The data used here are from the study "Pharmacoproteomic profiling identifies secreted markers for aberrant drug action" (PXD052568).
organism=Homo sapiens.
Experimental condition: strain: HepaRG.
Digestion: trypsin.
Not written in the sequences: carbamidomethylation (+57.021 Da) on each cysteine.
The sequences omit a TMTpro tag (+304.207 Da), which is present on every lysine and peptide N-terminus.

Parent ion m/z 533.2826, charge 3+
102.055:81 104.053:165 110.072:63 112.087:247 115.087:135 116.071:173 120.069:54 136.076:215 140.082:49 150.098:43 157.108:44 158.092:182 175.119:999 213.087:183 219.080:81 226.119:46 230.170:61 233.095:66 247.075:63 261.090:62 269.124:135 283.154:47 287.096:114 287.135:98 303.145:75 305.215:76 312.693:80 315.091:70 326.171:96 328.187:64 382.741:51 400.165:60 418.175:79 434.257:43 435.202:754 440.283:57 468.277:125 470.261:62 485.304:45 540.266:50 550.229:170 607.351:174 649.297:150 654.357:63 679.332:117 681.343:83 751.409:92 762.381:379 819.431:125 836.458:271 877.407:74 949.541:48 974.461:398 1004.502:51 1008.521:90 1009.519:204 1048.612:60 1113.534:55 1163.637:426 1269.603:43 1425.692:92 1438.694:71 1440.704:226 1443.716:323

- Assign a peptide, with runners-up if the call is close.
  YRPDLVDMER (near certain, 99%)

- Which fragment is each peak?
  m/z 102.055: E immonium
m/z 104.053: M immonium
m/z 112.087: R-NH3 immonium
m/z 136.076: Y immonium
m/z 157.108: y(1)-H2O
m/z 158.092: y(1)-NH3
m/z 175.119: y(1)
m/z 213.087: internal-PD
m/z 219.080: internal-DM-CO
m/z 233.095: internal-ME-CO
m/z 247.075: internal-DM
m/z 261.090: internal-ME
m/z 287.135: y(2)-NH3
m/z 305.215: tag ion
m/z 312.693: b(2)(2+)
m/z 326.171: internal-PDL
m/z 328.187: internal-DLV
m/z 418.175: y(3)-NH3
m/z 435.202: y(3)
m/z 440.283: a(1)
m/z 468.277: b(1)
m/z 540.266: internal-PDLVD
m/z 550.229: y(4)
m/z 607.351: b(2)-NH3
m/z 649.297: y(5)
m/z 762.381: y(6)
m/z 819.431: b(4)-NH3
m/z 836.458: b(4)
m/z 877.407: y(7)
m/z 949.541: b(5)
m/z 974.461: y(8)
m/z 1048.612: b(6)
m/z 1113.534: y(9)-NH3
m/z 1163.637: b(7)